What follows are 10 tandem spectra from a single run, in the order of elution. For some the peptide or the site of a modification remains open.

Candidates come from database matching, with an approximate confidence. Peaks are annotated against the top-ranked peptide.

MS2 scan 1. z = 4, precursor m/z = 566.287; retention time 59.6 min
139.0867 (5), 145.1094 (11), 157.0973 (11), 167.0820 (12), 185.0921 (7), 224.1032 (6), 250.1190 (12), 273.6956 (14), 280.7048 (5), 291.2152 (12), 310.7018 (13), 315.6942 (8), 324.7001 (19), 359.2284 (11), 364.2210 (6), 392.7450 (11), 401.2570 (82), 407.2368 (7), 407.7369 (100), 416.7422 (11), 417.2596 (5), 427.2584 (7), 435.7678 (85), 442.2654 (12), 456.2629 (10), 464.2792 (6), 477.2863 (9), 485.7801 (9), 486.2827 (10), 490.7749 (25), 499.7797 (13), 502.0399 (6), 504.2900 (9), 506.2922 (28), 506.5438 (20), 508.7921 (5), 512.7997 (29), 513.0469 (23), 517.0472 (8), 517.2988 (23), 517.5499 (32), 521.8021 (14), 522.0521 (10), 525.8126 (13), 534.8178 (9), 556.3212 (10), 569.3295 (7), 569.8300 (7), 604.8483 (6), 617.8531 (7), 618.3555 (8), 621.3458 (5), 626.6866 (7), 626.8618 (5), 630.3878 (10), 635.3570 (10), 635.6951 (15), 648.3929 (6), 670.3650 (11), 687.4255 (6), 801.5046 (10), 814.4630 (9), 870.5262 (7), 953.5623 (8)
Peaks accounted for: tag ion = 145.1094 | internal-SP-CO = 157.0973 | internal-SP-H2O = 167.0820 | internal-SP = 185.0921 | y3++ = 280.7048 | y1 = 291.2152 | b4-H2O++ = 315.6942 | b4++ = 324.7001 | b5-H2O++ = 364.2210 | y6-NH3++ = 392.7450 | y6++ = 401.2570 | b6-H3PO4++ = 407.7369 | internal-GK[+144.1021]S = 417.2596 | y7-H3PO4++ = 435.7678 | b7-H3PO4++ = 456.2629 | b8-H3PO4++ = 499.7797 | y9-H3PO4++ = 534.8178 | y11-H3PO4++ = 626.8618 | b4-H2O = 630.3878 | b4 = 648.3929 | y5-NH3 = 687.4255 | y6 = 801.5046 | b6-H3PO4 = 814.4630 | y7-H3PO4 = 870.5262
ID: [+144.1021]-SGK[+144.1021]SPS[+79.9663]PSPTS[+79.9663]PGSLRK[+144.1021]
How sure: 80%
Could also be: [+144.1021]-SGK[+144.1021]S[+79.9663]PSPSPTS[+79.9663]PGSLRK[+144.1021] 10%
The peaks do not settle the modification site.
Observed mass: 2261.119 Da

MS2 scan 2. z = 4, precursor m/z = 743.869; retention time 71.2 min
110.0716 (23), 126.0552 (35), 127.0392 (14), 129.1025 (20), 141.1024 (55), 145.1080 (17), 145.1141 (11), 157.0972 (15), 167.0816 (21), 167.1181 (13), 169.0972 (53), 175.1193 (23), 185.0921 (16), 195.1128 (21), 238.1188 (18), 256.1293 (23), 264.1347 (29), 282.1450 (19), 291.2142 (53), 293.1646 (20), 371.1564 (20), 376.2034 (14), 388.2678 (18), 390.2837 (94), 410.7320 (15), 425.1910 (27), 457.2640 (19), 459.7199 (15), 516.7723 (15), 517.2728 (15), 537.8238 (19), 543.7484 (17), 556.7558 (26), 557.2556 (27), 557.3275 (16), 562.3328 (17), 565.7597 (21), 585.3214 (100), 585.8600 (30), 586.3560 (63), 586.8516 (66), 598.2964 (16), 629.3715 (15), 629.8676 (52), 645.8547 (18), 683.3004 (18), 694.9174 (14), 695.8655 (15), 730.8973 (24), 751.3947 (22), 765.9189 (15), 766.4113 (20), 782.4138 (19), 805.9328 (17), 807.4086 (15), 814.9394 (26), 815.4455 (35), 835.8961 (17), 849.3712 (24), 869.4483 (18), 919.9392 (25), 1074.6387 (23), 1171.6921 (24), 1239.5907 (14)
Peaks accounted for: tag ion = 145.1080 | internal-PAS-H2O = 238.1188 | internal-PAS = 256.1293 | internal-SPP-H2O = 264.1347 | internal-SPP = 282.1450 | y1 = 291.2142 | b4-H3PO4++ = 293.1646 | internal-PASD = 371.1564 | y2 = 390.2837 | b6-H3PO4++ = 425.1910 | b3-H3PO4 = 457.2640 | b4-H3PO4 = 585.3214 | y8++ = 585.8600 | y9++ = 629.3715 | b4 = 683.3004 | y12++ = 765.9189 | y13-NH3++ = 805.9328 | b6-H3PO4 = 849.3712
ID: [+144.1021]-RSS[+79.9663]QPS[+79.9663]PTTVPASDSPPAK[+144.1021]QDVK[+144.1021]
How sure: 50%
Could also be: [+144.1021]-RS[+79.9663]SQPS[+79.9663]PTTVPASDSPPAK[+144.1021]QDVK[+144.1021] 40%
The peaks do not settle the modification site.
Observed mass: 2971.447 Da

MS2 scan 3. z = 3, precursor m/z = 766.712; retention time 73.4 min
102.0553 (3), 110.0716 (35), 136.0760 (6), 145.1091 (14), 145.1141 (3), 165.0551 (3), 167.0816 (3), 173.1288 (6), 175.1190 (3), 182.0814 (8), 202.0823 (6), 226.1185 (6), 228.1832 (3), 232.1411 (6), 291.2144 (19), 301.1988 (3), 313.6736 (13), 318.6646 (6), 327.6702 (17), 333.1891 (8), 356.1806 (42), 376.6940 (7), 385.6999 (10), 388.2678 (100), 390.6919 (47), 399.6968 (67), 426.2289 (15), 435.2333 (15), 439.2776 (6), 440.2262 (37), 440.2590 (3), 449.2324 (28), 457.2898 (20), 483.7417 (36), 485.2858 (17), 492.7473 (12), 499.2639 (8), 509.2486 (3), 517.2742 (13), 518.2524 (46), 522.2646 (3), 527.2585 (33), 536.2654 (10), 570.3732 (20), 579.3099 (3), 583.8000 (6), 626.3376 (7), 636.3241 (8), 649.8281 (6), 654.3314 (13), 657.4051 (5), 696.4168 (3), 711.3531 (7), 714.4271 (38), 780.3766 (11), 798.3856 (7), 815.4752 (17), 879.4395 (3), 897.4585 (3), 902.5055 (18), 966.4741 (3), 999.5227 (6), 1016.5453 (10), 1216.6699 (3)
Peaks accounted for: immonium H = 110.0716 | tag ion = 145.1091 | internal-NS = 202.0823 | b1 = 232.1411 | y1 = 291.2144 | b5-H2O++ = 318.6646 | b5++ = 327.6702 | b2 = 333.1891 | b6++ = 356.1806 | y2 = 388.2678 | b7-H2O++ = 390.6919 | b7++ = 399.6968 | b8-H2O++ = 440.2262 | b8++ = 449.2324 | y3-H3PO4 = 457.2898 | b9-H2O++ = 483.7417 | b9++ = 492.7473 | b4-H2O = 499.2639 | b4 = 517.2742 | b10-H2O++ = 527.2585 | b10++ = 536.2654 | y4-H3PO4 = 570.3732 | b11-H2O++ = 583.8000 | a5 = 626.3376 | b5-H2O = 636.3241 | b12++ = 649.8281 | b5 = 654.3314 | y5-H3PO4 = 657.4051 | b6 = 711.3531 | y6-H3PO4 = 714.4271 | b7-H2O = 780.3766 | b7 = 798.3856 | y7-H3PO4 = 815.4752 | b8-H2O = 879.4395 | b8 = 897.4585 | y8-H3PO4 = 902.5055 | b9-H2O = 966.4741 | y9-H3PO4 = 1016.5453 | y11-H3PO4 = 1216.6699
ID: [+144.1021]-STPSHGSVSSLNSTGSLS[+79.9663]PK[+144.1021]
How sure: 99%
Could also be: n/a
Modifications: an iTRAQ 4-plex tag on the N-terminus, phosphorylation on S18 and an iTRAQ 4-plex tag on K20; Observed mass: 2297.114 Da

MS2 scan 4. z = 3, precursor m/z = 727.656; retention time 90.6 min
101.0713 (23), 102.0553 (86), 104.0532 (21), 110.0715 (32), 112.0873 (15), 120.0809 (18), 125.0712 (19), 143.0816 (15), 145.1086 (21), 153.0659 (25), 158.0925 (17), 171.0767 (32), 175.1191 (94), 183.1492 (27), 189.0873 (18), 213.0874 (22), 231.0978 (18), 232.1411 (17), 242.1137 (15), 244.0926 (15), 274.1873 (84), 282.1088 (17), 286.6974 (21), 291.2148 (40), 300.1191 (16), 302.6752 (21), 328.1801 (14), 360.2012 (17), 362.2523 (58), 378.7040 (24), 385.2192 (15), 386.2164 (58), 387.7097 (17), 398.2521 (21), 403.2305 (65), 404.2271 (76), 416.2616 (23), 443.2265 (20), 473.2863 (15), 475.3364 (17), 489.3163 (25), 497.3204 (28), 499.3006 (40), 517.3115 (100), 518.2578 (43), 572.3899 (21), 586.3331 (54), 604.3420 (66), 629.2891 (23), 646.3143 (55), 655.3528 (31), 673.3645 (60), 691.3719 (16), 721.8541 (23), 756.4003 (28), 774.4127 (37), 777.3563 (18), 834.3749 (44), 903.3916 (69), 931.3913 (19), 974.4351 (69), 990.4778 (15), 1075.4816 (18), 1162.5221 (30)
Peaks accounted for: immonium Q = 101.0713 | immonium E = 102.0553 | immonium M = 104.0532 | immonium R-NH3 = 112.0873 | tag ion = 145.1086 | y1-NH3 = 158.0925 | internal-ST-H2O = 171.0767 | y1 = 175.1191 | internal-ST = 189.0873 | internal-TE-H2O = 213.0874 | internal-TE = 231.0978 | b1 = 232.1411 | internal-QD = 244.0926 | y2 = 274.1873 | y3-H2O = 385.2192 | b3-H2O = 386.2164 | y3 = 403.2305 | b3 = 404.2271 | a4 = 489.3163 | b4-H2O = 499.3006 | b4 = 517.3115 | y4 = 518.2578 | b5-H2O = 586.3331 | b5 = 604.3420 | y5-NH3 = 629.2891 | y5 = 646.3143 | b6-H2O = 673.3645 | b6 = 691.3719 | b7-H2O = 774.4127 | y6 = 777.3563 | y7 = 834.3749 | y8-H3PO4 = 903.3916 | y9-H3PO4 = 974.4351 | b9-H2O = 990.4778 | y10-H3PO4 = 1075.4816 | y11-H3PO4 = 1162.5221
ID: [+144.1021]-SATLSSTESTAS[+79.9663]GMQDEVR
How sure: 98%
Could also be: n/a
Modifications: an iTRAQ 4-plex tag on the N-terminus and phosphorylation on S12; Observed mass: 2179.946 Da

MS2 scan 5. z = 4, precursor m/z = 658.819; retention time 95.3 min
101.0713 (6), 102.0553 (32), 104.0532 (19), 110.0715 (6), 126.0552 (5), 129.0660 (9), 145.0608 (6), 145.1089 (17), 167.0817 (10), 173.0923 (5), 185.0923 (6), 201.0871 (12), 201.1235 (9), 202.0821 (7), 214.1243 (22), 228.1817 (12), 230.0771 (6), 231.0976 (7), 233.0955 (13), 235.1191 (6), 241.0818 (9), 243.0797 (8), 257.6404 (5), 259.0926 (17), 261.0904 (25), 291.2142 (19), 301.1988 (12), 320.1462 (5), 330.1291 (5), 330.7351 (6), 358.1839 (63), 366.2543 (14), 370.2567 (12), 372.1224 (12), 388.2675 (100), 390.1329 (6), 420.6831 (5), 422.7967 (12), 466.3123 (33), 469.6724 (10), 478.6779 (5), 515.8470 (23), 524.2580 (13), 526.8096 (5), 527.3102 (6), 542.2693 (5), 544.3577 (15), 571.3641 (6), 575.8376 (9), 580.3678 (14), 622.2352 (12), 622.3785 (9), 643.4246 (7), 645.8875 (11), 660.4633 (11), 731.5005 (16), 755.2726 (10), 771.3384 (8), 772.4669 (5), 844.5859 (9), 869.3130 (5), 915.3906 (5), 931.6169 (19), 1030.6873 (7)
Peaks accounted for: internal-GA-CO = 101.0713 | immonium E = 102.0553 | immonium M = 104.0532 | internal-GA = 129.0660 | internal-SG = 145.0608 | tag ion = 145.1089 | internal-PS-H2O = 167.0817 | internal-AE-CO = 173.0923 | internal-PS = 185.0923 | internal-AE = 201.0871 | internal-SL = 201.1235 | internal-NS = 202.0821 | internal-DN = 230.0771 | internal-EE-CO = 231.0976 | internal-EM-CO = 233.0955 | internal-EE-H2O = 241.0818 | internal-EM-H2O = 243.0797 | internal-EE = 259.0926 | internal-EM = 261.0904 | y1 = 291.2142 | internal-AEE = 330.1291 | y3++ = 330.7351 | b3-H3PO4 = 358.1839 | y4++ = 366.2543 | y2-H2O = 370.2567 | internal-EEM-H2O = 372.1224 | y2 = 388.2675 | internal-EEM = 390.1329 | y5++ = 422.7967 | y6++ = 466.3123 | y7++ = 515.8470 | b5-H3PO4 = 542.2693 | internal-SLAK[+144.1021] = 544.3577 | y8-H2O++ = 571.3641 | y8++ = 580.3678 | b5-H2O = 622.2352 | y9++ = 645.8875 | y3 = 660.4633 | y4 = 731.5005 | b6 = 755.2726 | b7-H3PO4 = 771.3384 | y5 = 844.5859 | b7 = 869.3130 | b9-H3PO4 = 915.3906 | y6 = 931.6169 | y7 = 1030.6873
ID: [+144.1021]-SGS[+79.9663]PSDNSGAEEMEVSLAK[+144.1021]PK[+144.1021]
How sure: 95%
Could also be: n/a
Modifications: an iTRAQ 4-plex tag on the N-terminus, phosphorylation on S3, an iTRAQ 4-plex tag on K19 and an iTRAQ 4-plex tag on K21; Observed mass: 2631.247 Da

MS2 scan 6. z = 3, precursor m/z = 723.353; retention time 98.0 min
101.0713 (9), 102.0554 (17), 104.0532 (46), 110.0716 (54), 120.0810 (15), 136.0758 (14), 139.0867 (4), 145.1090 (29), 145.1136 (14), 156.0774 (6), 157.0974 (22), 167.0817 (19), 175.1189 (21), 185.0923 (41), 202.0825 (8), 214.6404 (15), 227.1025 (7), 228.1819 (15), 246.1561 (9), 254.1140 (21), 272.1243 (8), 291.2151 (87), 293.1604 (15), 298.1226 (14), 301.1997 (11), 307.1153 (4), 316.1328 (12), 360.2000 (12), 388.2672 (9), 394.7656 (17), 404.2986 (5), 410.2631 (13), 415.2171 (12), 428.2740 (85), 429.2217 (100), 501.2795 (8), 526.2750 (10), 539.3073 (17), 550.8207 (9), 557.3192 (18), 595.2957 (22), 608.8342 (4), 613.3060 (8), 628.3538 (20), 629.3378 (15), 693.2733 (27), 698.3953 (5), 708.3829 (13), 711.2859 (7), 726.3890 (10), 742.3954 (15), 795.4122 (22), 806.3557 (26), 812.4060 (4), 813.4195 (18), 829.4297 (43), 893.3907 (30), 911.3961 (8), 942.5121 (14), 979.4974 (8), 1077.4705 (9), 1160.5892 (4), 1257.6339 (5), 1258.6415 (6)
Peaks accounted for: immonium E = 102.0554 | immonium M = 104.0532 | immonium H = 110.0716 | tag ion = 145.1090 | internal-PS-CO = 157.0974 | internal-PS-H2O = 167.0817 | internal-PS = 185.0923 | internal-SN = 202.0825 | y2++ = 214.6404 | b1 = 246.1561 | internal-SPS-H2O = 254.1140 | internal-SPS = 272.1243 | y1 = 291.2151 | internal-PSM-H2O = 298.1226 | internal-PSM = 316.1328 | b2 = 360.2000 | y2-H2O = 410.2631 | y6++ = 415.2171 | y2 = 428.2740 | b3-H3PO4 = 429.2217 | b4-H3PO4 = 526.2750 | y3-H2O = 539.3073 | y3 = 557.3192 | b5-H3PO4 = 613.3060 | y4 = 628.3538 | b5-H2O = 693.2733 | b5 = 711.2859 | b6-H3PO4 = 726.3890 | y5 = 742.3954 | b6-H2O = 806.3557 | y6-NH3 = 812.4060 | b7-H3PO4 = 813.4195 | y6 = 829.4297 | b7-H2O = 893.3907 | b7 = 911.3961 | y7 = 942.5121 | b9-H2O = 1077.4705 | y9 = 1160.5892 | y10 = 1257.6339 | y10 M+1 = 1258.6415
ID: [+144.1021]-TNS[+79.9663]PSISPSMLSNAEHK[+144.1021]
How sure: 90%
Could also be: n/a
Modifications: an iTRAQ 4-plex tag on the N-terminus, phosphorylation on S3 and an iTRAQ 4-plex tag on K17; Observed mass: 2167.037 Da

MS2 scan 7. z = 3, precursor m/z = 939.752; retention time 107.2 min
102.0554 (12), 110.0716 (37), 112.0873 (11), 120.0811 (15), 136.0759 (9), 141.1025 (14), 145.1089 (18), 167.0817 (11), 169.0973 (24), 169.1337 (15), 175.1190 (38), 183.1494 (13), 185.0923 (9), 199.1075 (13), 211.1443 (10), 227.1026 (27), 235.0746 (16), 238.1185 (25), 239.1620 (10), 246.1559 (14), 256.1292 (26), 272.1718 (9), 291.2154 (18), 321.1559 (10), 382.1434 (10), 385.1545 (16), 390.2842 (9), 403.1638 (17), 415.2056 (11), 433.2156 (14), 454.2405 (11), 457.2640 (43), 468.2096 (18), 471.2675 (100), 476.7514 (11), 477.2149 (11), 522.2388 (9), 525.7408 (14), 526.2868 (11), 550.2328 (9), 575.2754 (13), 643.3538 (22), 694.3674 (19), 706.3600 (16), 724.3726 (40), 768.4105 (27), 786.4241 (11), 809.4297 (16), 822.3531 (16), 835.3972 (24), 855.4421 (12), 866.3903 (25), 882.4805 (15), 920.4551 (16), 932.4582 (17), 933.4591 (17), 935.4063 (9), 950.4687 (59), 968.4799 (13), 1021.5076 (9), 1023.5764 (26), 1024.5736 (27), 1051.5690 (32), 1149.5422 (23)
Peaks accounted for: immonium E = 102.0554 | immonium R-NH3 = 112.0873 | immonium F = 120.0811 | internal-PA-CO = 141.1025 | tag ion = 145.1089 | internal-SP-H2O = 167.0817 | internal-PA = 169.0973 | y1 = 175.1190 | internal-SP = 185.0923 | internal-PE-CO = 199.1075 | internal-PE = 227.1026 | internal-SM[+15.9949] = 235.0746 | internal-PAS-H2O = 238.1185 | y2 = 246.1559 | internal-PAS = 256.1292 | internal-SM[+15.9949]F = 382.1434 | y8-NH3++ = 403.1638 | y5-NH3 = 454.2405 | b3-H3PO4 = 457.2640 | b7-H2O++ = 468.2096 | y5 = 471.2675 | b8-H3PO4++ = 476.7514 | b7++ = 477.2149 | b8++ = 525.7408 | b9-H3PO4++ = 526.2868 | internal-PASM[+15.9949]F = 550.2328 | b9++ = 575.2754 | y8-H3PO4 = 724.3726 | b6-H3PO4 = 768.4105 | y8 = 822.3531 | y17-H3PO4++ = 835.3972 | b7-H3PO4 = 855.4421 | b6 = 866.3903 | b7-H2O = 935.4063 | y10-H3PO4 = 950.4687 | y11-H3PO4 = 1021.5076 | b9-H3PO4 = 1051.5690 | b9 = 1149.5422
ID: [+144.1021]-SRS[+79.9663]PVDSPVPASM[+15.9949]FAPEPSS[+79.9663]PGAAR
How sure: 70%
Could also be: [+144.1021]-S[+79.9663]RSPVDSPVPASM[+15.9949]FAPEPSS[+79.9663]PGAAR 10%; [+144.1021]-SRS[+79.9663]PVDSPVPASM[+15.9949]FAPEPS[+79.9663]SPGAAR 5%
The peaks do not settle the modification site.
Observed mass: 2816.234 Da

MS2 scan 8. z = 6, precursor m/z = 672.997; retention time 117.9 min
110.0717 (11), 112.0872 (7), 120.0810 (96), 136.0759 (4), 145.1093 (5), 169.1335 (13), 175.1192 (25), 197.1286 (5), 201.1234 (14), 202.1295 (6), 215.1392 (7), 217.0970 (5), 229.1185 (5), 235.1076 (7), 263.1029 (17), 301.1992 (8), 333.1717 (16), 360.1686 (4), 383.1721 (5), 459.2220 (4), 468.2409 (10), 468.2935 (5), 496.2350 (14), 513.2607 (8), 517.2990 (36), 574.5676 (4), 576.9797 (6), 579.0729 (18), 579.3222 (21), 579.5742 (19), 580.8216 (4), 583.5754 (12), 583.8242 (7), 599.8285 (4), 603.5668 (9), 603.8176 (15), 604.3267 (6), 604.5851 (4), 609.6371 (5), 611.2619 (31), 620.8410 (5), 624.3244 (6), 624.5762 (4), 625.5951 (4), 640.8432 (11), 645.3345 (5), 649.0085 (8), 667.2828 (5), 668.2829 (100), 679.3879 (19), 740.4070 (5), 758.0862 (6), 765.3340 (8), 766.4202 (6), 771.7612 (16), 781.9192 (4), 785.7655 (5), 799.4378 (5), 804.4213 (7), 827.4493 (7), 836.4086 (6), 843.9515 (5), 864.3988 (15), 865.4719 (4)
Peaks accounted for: immonium R-NH3 = 112.0872 | immonium F = 120.0810 | immonium Y = 136.0759 | tag ion = 145.1093 | internal-PV-CO = 169.1335 | y1 = 175.1192 | internal-PV = 197.1286 | internal-DL-CO = 201.1234 | b1 = 202.1295 | internal-LT = 215.1392 | internal-DL = 229.1185 | internal-FD-CO = 235.1076 | internal-FD = 263.1029 | b2 = 333.1717 | internal-PVFD = 459.2220 | a3 = 468.2409 | y4 = 468.2935 | b3 = 496.2350 | y9++ = 517.2990 | y17+++ = 609.6371 | b4 = 611.2619 | b5 = 668.2829 | y6 = 679.3879 | b6 = 765.3340 | y22+++ = 804.4213 | a7 = 836.4086 | b7 = 864.3988
ID: [+144.1021]-GMYDGPVFDLTTT[+79.9663]PK[+144.1021]GGTPAGSTRGS[+79.9663]PTRPNPPVR
How sure: 20%
Could also be: [+144.1021]-GMYDGPVFDLTTTPK[+144.1021]GGT[+79.9663]PAGSTRGS[+79.9663]PTRPNPPVR 15%; [+144.1021]-GMYDGPVFDLTTTPK[+144.1021]GGTPAGS[+79.9663]TRGS[+79.9663]PTRPNPPVR 10%; [+144.1021]-GMYDGPVFDLT[+79.9663]TTPK[+144.1021]GGTPAGSTRGS[+79.9663]PTRPNPPVR 5%
The peaks do not settle the modification site.
Observed mass: 4031.938 Da

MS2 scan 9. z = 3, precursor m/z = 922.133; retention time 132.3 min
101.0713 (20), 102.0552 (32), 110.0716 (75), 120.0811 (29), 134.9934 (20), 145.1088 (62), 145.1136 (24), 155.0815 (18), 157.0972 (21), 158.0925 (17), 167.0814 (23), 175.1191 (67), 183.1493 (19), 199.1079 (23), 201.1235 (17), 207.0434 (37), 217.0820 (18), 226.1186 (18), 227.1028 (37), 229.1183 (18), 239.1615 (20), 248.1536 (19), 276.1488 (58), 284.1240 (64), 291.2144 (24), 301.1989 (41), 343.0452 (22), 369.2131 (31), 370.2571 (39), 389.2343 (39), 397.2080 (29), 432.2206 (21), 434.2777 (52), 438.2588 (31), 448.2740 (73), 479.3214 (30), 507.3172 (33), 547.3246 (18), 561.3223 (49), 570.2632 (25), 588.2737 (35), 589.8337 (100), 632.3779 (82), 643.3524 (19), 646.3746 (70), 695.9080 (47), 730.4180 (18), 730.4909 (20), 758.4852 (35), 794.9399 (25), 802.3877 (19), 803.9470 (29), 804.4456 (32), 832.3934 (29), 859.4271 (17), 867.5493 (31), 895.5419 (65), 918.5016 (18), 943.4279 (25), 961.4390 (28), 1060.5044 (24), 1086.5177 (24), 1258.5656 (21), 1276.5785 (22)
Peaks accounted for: immonium Q = 101.0713 | immonium E = 102.0552 | immonium H = 110.0716 | tag ion = 145.1088 | y1-NH3 = 158.0925 | y1 = 175.1191 | internal-PE-CO = 199.1079 | internal-LS = 201.1235 | internal-SE = 217.0820 | internal-PE = 227.1028 | internal-EV = 229.1183 | a1 = 248.1536 | b1 = 276.1488 | internal-PEG = 284.1240 | internal-PK[+144.1021] = 370.2571 | b2 = 389.2343 | internal-PEGI = 397.2080 | y3 = 432.2206 | b5++ = 448.2740 | internal-PK[+144.1021]H = 507.3172 | b7++ = 561.3223 | y5-H3PO4 = 588.2737 | b8++ = 589.8337 | b9++ = 646.3746 | b10++ = 695.9080 | b11-H2O++ = 730.4180 | a4 = 730.4909 | b4 = 758.4852 | b12-H2O++ = 794.9399 | b12++ = 803.9470 | b12++ M+1 = 804.4456 | y7-H3PO4 = 832.3934 | a5 = 867.5493 | b5 = 895.5419 | y8-H3PO4 = 961.4390 | y9-H3PO4 = 1060.5044 | y11-H3PO4 = 1276.5785
ID: [+144.1021]-MLPK[+144.1021]HPEGIVSEVEMLSS[+79.9663]QER
How sure: 70%
Could also be: [+144.1021]-MLPK[+144.1021]HPEGIVSEVEMLS[+79.9663]SQER 20%
The peaks do not settle the modification site.
Observed mass: 2763.377 Da

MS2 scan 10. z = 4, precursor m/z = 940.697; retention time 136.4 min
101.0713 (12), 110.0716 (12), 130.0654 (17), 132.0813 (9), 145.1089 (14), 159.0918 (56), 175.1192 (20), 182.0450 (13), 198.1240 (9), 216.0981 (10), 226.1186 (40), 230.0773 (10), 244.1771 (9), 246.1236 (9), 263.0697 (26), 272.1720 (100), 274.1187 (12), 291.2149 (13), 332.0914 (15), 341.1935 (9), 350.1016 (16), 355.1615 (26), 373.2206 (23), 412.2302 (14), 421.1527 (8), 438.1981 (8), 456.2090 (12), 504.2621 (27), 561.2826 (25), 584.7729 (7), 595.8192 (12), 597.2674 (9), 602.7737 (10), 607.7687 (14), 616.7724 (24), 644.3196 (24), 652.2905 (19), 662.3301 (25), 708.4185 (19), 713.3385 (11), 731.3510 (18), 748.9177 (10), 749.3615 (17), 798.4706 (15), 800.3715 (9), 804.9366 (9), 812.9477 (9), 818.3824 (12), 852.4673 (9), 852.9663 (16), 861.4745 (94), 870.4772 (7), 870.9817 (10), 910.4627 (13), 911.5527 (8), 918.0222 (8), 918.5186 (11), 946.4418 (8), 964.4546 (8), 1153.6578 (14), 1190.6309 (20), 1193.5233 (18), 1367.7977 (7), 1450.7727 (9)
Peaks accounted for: immonium Q = 101.0713 | tag ion = 145.1089 | immonium W = 159.0918 | y1 = 175.1192 | internal-PQ-CO = 198.1240 | internal-SQ = 216.0981 | internal-PQ = 226.1186 | internal-ND = 230.0773 | b1 = 244.1771 | internal-SW-CO = 246.1236 | internal-DM[+15.9949] = 263.0697 | y2 = 272.1720 | internal-SW = 274.1187 | internal-DM[+15.9949]S-H2O = 332.0914 | y3-H3PO4 = 341.1935 | internal-DM[+15.9949]S = 350.1016 | internal-PQE = 355.1615 | b2 = 373.2206 | y4-H3PO4 = 412.2302 | internal-M[+15.9949]SW = 421.1527 | internal-PQET = 456.2090 | b3 = 504.2621 | b4 = 561.2826 | b5-H2O = 644.3196 | b5 = 662.3301 | b6-H2O = 731.3510 | y12-H3PO4++ = 748.9177 | b6 = 749.3615 | y6-H3PO4 = 798.4706 | y13-H3PO4++ = 812.9477 | b7-H2O = 818.3824 | y14-H3PO4++ = 861.4745 | y14++ = 910.4627 | y7-H3PO4 = 911.5527 | y15-H3PO4++ = 918.0222 | y15-H3PO4++ M+1 = 918.5186 | b8-H2O = 946.4418 | b8 = 964.4546 | y9-H3PO4 = 1153.6578 | b10 = 1193.5233 | y11-H3PO4 = 1367.7977
ID: [+144.1021]-VEMGTSSQNDVDM[+15.9949]SWIPQETLNQINK[+144.1021]AS[+79.9663]PR
How sure: 99%
Could also be: n/a
Modifications: an iTRAQ 4-plex tag on the N-terminus, oxidation on M13, an iTRAQ 4-plex tag on K26 and phosphorylation on S28; Observed mass: 3758.759 Da

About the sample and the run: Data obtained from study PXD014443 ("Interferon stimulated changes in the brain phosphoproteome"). The sample is from Mus musculus. The study asks how type I interferon (IFN-α) changes protein phosphorylation in the brain. Primary mouse microglia and astrocytes were treated with IFN-α for 0, 5, 15 and 30 min, and cerebella of transgenic GIFN39 mice with brain-targeted IFN-α production were compared with wild-type mice. Conditions were multiplexed with isobaric labels, and peptides were split into phospho-enriched and non-phosphorylated populations with HILIC fractionation. Conditions of this sample: material: primary astrocytes; extract: singly phosphorylated peptides; fraction: 2. For digestion, trypsin was used. Instrument | Q Exactive.